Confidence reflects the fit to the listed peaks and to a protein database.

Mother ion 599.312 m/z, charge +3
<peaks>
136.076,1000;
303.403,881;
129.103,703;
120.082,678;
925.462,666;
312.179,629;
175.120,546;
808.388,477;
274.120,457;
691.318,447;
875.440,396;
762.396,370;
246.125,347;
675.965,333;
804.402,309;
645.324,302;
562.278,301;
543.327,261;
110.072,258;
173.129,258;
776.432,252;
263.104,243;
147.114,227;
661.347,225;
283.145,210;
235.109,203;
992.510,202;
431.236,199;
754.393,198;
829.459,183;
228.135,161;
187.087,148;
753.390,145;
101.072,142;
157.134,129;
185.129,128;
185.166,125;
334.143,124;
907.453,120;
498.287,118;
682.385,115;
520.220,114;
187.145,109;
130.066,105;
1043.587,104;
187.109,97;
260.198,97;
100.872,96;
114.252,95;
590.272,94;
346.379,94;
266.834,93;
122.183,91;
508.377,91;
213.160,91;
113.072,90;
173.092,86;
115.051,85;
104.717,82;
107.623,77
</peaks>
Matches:
  IRPMM(ox)YIALTYDHR [favoured]
  IRPM(ox)MYIALTYDHR [outside chance]
The site of the modification is ambiguous.
Protein's organism: Drosophila melanogaster; Measured neutral mass: 1794.914 Da
Interpreted peaks under the best match:
<peaks>
136.076,1000 (immonium Y);
303.403,881 (?);
129.103,703 (?);
120.082,678 (?);
925.462,666 (?);
312.179,629 (y2);
175.120,546 (y1);
808.388,477 (b6);
274.120,457 (?);
691.318,447 (y5);
875.440,396 (y7);
762.396,370 (?);
246.125,347 (?);
675.965,333 (?);
804.402,309 (y6);
645.324,302 (b5);
562.278,301 (?);
543.327,261 (?);
110.072,258 (immonium H);
173.129,258 (?);
776.432,252 (?);
263.104,243 (?);
147.114,227 (?);
661.347,225 (?);
283.145,210 (?);
235.109,203 (?);
992.510,202 (b8);
431.236,199 (?);
754.393,198 (?);
829.459,183 (?);
228.135,161 (?);
187.087,148 (?);
753.390,145 (?);
101.072,142 (?);
157.134,129 (?);
185.129,128 (?);
185.166,125 (?);
334.143,124 (?);
907.453,120 (?);
498.287,118 (b4);
682.385,115 (?);
520.220,114 (?);
187.145,109 (?);
130.066,105 (?);
1043.587,104 (?);
187.109,97 (?);
260.198,97 (?);
100.872,96 (?);
114.252,95 (?);
590.272,94 (y4);
346.379,94 (?);
266.834,93 (?);
122.183,91 (?);
508.377,91 (?);
213.160,91 (?);
113.072,90 (?);
173.092,86 (?);
115.051,85 (?);
104.717,82 (?);
107.623,77 (?)
</peaks>

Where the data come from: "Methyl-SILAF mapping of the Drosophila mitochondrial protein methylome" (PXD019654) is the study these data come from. Sampled organism(s): Drosophila melanogaster. The protease used was trypsin. For these spectra the fragmentation method was HCD.